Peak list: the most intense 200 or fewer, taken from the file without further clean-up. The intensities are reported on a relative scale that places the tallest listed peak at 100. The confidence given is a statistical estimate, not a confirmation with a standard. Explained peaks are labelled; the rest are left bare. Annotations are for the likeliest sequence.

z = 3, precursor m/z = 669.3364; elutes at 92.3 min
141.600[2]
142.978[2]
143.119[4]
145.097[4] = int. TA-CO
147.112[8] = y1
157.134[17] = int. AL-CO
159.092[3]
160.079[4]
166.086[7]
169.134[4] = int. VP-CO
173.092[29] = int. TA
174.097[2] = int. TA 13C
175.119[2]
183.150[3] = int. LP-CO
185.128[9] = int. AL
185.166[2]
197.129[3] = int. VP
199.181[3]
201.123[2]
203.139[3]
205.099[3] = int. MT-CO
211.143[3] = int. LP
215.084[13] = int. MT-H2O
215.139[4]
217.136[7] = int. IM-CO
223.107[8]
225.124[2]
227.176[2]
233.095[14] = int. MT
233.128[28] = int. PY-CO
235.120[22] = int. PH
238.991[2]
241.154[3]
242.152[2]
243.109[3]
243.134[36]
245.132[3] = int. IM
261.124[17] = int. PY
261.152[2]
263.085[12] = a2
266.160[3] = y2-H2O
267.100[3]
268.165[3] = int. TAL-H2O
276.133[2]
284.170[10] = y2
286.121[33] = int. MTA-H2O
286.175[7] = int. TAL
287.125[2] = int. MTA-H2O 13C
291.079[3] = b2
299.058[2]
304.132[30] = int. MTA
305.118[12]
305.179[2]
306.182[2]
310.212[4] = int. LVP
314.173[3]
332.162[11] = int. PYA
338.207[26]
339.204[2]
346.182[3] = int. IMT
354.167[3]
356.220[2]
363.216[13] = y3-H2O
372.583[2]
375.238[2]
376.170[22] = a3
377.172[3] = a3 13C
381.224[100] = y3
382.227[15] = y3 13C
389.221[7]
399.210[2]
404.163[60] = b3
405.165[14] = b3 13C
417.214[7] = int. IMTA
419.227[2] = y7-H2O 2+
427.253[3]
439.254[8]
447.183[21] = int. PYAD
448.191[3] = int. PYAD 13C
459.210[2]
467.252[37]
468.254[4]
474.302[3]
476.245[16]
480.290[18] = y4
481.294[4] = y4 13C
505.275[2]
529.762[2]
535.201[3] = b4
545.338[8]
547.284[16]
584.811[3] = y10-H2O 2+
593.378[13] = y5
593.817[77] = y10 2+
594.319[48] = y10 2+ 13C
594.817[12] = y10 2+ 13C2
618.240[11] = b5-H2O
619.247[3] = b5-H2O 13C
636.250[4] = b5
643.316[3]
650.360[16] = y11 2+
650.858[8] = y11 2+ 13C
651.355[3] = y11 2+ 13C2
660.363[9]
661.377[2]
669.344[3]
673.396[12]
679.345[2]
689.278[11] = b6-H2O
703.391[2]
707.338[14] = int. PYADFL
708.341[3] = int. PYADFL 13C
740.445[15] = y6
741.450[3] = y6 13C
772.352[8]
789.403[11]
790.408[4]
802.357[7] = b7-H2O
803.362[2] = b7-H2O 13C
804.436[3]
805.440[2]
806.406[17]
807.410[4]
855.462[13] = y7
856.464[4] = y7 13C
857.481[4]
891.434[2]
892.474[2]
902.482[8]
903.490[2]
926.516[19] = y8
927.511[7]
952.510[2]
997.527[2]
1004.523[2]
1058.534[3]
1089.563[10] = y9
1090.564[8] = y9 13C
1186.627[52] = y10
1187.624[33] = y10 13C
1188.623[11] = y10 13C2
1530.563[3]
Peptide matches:
1. C(+39.99)FIMTALPYADFLVPHK 75%
Neutral mass: 2004.987 Da

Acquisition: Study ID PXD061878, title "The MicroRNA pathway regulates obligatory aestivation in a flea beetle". Sample origin: Psylliodes chrysocephalus. Sample details: material: whole body, adult females (pool of 4). Protease for the digest: trypsin. MS instrument: Q Exactive | fragmentation: HCD.